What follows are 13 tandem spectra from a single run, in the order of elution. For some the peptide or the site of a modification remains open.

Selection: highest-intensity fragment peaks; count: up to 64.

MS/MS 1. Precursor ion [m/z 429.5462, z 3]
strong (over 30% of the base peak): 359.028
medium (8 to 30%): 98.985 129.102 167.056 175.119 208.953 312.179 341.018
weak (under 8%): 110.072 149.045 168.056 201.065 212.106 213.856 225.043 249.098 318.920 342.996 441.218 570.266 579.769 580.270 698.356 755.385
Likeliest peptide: not identified

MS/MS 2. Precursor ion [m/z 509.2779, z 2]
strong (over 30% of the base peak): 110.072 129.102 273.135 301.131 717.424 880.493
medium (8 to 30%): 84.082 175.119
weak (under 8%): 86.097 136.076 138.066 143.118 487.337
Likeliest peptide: HYTEAIKR
Match confidence: 0.90
Molecular formula: C45H72N14O13
Backbone bonds with an ion: 4 of 7
Protein match: Stress-induced-phosphoprotein 1 (DPMN_087731, A0A9D4KSW9)
Annotated peaks: 175.12 y1+, 487.34 y4+, 717.42 y6+, 880.49 y7+, 301.13 b2+, 273.14 a2+, 84.08 imm(K-NH3), 86.10 imm(L/I), 110.07 imm(H), 136.08 imm(Y)

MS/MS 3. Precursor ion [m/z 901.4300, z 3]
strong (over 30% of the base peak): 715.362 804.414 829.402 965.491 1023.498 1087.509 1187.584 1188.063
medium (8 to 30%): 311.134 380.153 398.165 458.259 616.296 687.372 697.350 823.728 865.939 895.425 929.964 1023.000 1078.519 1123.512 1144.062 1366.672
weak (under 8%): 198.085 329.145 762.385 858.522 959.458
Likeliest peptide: EAQSIEDAQAHRPHNVDGREVESK
Match confidence: 0.90
Molecular formula: C110H176N38O42
Backbone bonds with an ion: 9 of 23
Protein match: RRM domain-containing protein (DPMN_153994, A0A9D4J5B4)
Annotated peaks: 804.41 y7+, 1366.67 y12+, 865.94 y15++, 929.96 y16++, 965.49 y17++, 1023.00 y18++, 1087.51 y19++, 1144.06 y20++, 1187.58 y21++, 329.15 b3+, 1078.52 y19-H2O++, 311.13 b3-H2O+, 398.17 b4-H2O+, 895.43 prec-H2O+++, 1023.50 y18++ 13C

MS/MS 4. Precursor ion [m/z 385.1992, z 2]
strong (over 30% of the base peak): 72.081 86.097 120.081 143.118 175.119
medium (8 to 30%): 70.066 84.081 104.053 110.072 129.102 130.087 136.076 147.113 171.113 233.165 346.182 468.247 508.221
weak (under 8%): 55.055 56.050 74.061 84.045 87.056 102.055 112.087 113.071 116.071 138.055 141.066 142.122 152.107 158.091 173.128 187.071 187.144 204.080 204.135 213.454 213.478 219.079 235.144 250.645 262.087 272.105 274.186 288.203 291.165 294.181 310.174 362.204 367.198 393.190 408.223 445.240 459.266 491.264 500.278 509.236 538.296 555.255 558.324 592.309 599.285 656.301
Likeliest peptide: AVMTGYK
Match confidence: 0.80
Annotated peaks: 147.11 y1+, 310.17 y2+, 367.20 y3+, 468.25 y4+, 599.29 y5+, 171.11 b2+, 129.10 y1-H2O+, 130.09 y1-NH3+, 143.12 a2+, 72.08 imm(V), 74.06 imm(T), 84.08 imm(K-NH3), 104.05 imm(M), 136.08 imm(Y)

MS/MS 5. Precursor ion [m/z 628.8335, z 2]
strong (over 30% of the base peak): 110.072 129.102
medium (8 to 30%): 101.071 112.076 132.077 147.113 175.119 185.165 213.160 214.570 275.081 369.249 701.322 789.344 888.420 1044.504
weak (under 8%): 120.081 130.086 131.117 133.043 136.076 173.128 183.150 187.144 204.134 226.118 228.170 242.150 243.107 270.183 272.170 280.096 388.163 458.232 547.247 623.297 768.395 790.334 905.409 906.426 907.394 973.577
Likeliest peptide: unassigned

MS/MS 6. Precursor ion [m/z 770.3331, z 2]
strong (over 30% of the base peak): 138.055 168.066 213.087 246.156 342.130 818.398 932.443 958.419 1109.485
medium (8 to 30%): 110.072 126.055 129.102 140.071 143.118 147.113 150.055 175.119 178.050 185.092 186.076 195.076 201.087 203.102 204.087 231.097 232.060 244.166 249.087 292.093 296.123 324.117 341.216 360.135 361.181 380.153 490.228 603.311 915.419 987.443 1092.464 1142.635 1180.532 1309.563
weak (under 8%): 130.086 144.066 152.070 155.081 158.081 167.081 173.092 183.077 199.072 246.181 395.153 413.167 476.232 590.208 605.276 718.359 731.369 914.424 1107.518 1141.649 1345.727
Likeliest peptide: ESTDSSNTIEDDVK
Match confidence: 0.65
Alternatives: ETSDSSNTIEDDVK [0.15]
The peaks leave doubt about the order of one residue pair.
Annotated peaks, assuming the first: 147.11 y1+, 246.18 y2+, 476.23 y4+, 605.28 y5+, 718.36 y6+, 1107.52 y10+, 129.10 y1-H2O+, 130.09 y1-NH3+, 199.07 b2-H2O+

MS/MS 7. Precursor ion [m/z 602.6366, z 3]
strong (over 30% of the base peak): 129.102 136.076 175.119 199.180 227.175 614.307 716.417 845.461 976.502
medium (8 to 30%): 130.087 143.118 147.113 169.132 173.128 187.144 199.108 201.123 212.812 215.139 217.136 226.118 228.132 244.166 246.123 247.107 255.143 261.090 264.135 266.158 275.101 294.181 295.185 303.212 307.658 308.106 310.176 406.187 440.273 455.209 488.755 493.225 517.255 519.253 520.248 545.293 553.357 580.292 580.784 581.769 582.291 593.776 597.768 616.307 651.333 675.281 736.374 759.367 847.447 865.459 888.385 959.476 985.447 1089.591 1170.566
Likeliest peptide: no peptide assigned

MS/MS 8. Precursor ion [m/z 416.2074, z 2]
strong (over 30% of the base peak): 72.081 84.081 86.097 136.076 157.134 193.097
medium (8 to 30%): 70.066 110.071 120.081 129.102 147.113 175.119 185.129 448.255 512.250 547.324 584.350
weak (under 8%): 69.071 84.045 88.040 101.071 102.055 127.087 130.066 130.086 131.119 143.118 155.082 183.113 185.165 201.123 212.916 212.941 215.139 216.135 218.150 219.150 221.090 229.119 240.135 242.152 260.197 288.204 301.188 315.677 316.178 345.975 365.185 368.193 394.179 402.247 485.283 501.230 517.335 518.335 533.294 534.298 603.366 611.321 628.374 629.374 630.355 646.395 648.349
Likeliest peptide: GYVFM(+15.99)AK
Match confidence: 0.80
Annotated peaks: 147.11 y1+, 218.15 y2+, 365.19 y3+, 512.25 y4+, 611.32 y5+, 221.09 b2+, 129.10 y1-H2O+, 130.09 y1-NH3+, 201.12 y2-NH3+, 301.19 y3-CH4SO+, 448.26 y4-CH4SO+, 547.32 y5-CH4SO+, 193.10 a2+, 394.18 int. VFM(+15.99), 72.08 imm(V), 84.08 imm(K-NH3), 120.08 imm(F), 136.08 imm(Y)

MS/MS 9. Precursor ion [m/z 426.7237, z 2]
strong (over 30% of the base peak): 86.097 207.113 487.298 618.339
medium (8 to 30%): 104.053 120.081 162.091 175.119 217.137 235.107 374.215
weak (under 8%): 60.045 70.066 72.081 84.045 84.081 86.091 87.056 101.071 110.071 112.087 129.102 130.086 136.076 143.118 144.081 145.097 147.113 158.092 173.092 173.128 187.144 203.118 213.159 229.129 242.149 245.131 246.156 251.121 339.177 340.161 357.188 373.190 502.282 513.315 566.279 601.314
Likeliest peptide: SFMIQAR
Match confidence: 0.90
Molecular formula: C37H61N11O10S
Backbone bonds with an ion: 5 of 6
Protein match: Ferric-chelate reductase 1 (DPMN_083822, A0A9D3Y9H5)
Annotated peaks: 175.12 y1+, 246.16 y2+, 374.22 y3+, 487.30 y4+, 618.34 y5+, 235.11 b2+, 158.09 y1-NH3+, 229.13 y2-NH3+, 357.19 y3-NH3+, 601.31 y5-NH3+, 60.05 a1+, 207.11 a2+, 217.14 int. MI-CO, 242.15 int. IQ, 245.13 int. MI, 373.19 int. MIQ, 84.05 imm(Q-NH3), 86.10 imm(L/I), 101.07 imm(Q), 104.05 imm(M), 112.09 imm(R-NH3), 120.08 imm(F)

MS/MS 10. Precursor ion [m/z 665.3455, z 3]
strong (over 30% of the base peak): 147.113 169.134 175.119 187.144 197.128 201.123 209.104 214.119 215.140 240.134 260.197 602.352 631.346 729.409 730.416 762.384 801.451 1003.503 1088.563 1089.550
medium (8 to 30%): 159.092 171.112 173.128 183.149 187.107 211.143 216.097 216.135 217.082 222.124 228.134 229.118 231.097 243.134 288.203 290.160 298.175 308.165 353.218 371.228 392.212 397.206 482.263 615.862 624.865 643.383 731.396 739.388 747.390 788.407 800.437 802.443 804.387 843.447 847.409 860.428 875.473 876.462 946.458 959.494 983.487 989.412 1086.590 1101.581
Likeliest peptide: EKIEKELTEM(+15.99)C(+57.02)EVVIK
Match confidence: 0.40
Annotated peaks: 147.11 y1+, 260.20 y2+, 371.23 b3+, 729.41 y6-H2O+, 860.43 y14-NH3++, 240.13 b2-H2O+, 353.22 b3-H2O+, 482.26 b4-H2O+, 739.39 b6-H2O+

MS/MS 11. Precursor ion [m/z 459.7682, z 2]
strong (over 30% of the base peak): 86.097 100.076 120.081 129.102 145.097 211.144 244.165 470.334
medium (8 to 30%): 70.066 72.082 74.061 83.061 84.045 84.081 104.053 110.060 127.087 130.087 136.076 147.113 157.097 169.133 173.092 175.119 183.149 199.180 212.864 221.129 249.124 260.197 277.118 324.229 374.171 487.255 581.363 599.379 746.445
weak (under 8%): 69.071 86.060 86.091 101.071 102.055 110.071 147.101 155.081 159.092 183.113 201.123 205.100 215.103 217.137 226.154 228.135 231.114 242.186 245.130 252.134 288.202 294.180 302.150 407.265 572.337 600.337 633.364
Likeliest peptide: ATFEPLIK
Match confidence: 0.85
Molecular formula: C44H71N9O12
Backbone bonds with an ion: 5 of 7
Protein match: K Homology domain-containing protein (DPMN_174096, A0A9D4E5M6)
Annotated peaks: 147.11 y1+, 260.20 y2+, 470.33 y4+, 599.38 y5+, 746.45 y6+, 173.09 b2+, 129.10 y1-H2O+, 130.09 y1-NH3+, 242.19 y2-H2O+, 581.36 y5-H2O+, 155.08 b2-H2O+, 302.15 b3-H2O+, 145.10 a2+, 183.15 int. PL-CO, 211.14 int. PL, 221.13 int. TF-CO, 231.11 int. TF-H2O, 249.12 int. TF, 277.12 int. FE, 324.23 int. PLI, 374.17 int. FEP, 487.26 int. FEPL, 70.07 imm(P), 74.06 imm(T), 84.05 imm(E-H2O), 84.08 imm(K-NH3), 86.10 imm(L/I), 102.06 imm(E), 120.08 imm(F)

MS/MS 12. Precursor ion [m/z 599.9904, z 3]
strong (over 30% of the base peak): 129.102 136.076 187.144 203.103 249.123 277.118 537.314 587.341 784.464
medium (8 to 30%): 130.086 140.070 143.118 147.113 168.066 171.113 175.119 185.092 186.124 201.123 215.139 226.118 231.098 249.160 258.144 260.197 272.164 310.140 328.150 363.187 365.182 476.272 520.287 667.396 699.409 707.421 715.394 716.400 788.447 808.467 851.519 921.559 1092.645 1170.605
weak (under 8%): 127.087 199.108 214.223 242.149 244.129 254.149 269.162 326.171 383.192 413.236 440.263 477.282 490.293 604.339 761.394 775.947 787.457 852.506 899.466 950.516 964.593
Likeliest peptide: TLGLDKGYYSIPTEIK
Match confidence: 0.98
Molecular formula: C83H132N18O26
Backbone bonds with an ion: 7 of 15
Protein match: Peptidase S9 prolyl oligopeptidase catalytic domain-containing protein (DPMN_096337, A0A9D4R4M7)
Annotated peaks: 147.11 y1+, 260.20 y2+, 587.34 y5+, 787.46 y7+, 950.52 y8+, 1170.61 y10+, 215.14 b2+, 129.10 y1-H2O+, 130.09 y1-NH3+, 254.15 b3-H2O+, 187.14 a2+, 310.14 int. PTE-H2O, 328.15 int. PTE, 136.08 imm(Y)

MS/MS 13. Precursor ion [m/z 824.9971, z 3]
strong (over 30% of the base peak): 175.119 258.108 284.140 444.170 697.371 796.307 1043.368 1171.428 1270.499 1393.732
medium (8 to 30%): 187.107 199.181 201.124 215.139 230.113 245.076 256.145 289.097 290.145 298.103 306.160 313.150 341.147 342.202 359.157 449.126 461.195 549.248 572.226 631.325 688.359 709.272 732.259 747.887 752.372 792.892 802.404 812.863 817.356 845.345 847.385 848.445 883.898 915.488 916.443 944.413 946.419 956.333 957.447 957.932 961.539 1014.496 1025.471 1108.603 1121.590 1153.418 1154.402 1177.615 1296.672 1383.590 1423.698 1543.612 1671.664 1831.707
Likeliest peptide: no confident match

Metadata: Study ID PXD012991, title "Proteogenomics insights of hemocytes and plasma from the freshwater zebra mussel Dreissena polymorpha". Species of origin: Dreissena polymorpha. Peptides were produced with trypsin as the protease. The instrument in this experiment was Q Exactive.